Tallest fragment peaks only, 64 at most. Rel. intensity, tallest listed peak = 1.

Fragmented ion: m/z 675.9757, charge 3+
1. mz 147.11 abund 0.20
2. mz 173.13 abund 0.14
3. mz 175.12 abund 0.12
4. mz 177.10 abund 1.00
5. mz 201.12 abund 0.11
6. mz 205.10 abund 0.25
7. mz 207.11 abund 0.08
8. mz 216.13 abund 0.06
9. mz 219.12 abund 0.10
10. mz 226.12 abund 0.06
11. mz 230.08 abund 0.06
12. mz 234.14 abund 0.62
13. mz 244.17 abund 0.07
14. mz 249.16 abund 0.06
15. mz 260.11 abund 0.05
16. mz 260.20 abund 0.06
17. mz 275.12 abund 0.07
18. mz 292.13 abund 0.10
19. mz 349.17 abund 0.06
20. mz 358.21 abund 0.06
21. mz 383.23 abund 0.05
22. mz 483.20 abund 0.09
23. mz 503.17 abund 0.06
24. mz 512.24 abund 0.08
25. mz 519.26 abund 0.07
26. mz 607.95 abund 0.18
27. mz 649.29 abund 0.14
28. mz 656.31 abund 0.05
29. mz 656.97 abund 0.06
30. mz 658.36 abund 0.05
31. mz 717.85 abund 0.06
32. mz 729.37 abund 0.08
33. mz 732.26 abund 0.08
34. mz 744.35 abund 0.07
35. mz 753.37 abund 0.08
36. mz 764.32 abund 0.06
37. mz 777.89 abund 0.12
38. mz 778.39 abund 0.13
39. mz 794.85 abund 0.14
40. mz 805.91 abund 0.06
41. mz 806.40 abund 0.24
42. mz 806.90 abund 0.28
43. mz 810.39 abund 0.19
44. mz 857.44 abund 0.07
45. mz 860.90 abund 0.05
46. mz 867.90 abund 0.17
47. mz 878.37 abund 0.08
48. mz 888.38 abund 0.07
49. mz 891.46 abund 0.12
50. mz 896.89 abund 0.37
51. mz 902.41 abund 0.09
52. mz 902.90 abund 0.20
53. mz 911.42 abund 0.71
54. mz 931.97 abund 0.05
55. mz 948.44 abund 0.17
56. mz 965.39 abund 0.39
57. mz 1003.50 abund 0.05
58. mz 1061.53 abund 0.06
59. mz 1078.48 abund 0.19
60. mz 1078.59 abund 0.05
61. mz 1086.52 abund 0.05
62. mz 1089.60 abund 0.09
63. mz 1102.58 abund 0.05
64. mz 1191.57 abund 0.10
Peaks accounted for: a(2) at 177.10 | y(16)(2+) at 911.42 | y(2) at 234.14 | y(8) at 965.39 | b(16)(2+) at 896.89 | b(2) at 205.10 | y(16)-17(2+) at 902.90 | y(1) at 147.11 | y(14)(2+) at 810.39 | y(9) at 1078.48 | y(16)(3+) at 607.95 | y(15)(2+) at 867.90 | b(9) at 948.44 | int. IS-28 at 173.13 | y(5) at 649.29 | int. IS at 201.12 | y(10) at 1191.57 | b(3) at 292.13 | y(8)(2+) at 483.20 | y(16)-18(2+) at 902.41 | y(7) at 878.37 | y(4) at 512.24 | y(13)(2+) at 753.37 | b(16)-17(2+) at 888.38 | y(13)-18(2+) at 744.35 | b(10) at 1061.53 | int. DN at 230.08 | y(3) at 349.17 | y(2)-18 at 216.13 | y(6) at 764.32 | y(17)(3+) at 656.97 | y(12)(2+) at 717.85
Possible sequences:
#1 GFSDNADKLISNDHYDSK - 99%
Modifications: none
Mass error: -1.1 ppm
Explained intensity: 69%
Bond coverage: 16 of 17

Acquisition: In terms of species, the sample is from Drosophila melanogaster. Peptides were generated by digestion with trypsin. Acquired on Q Exactive Plus with HCD.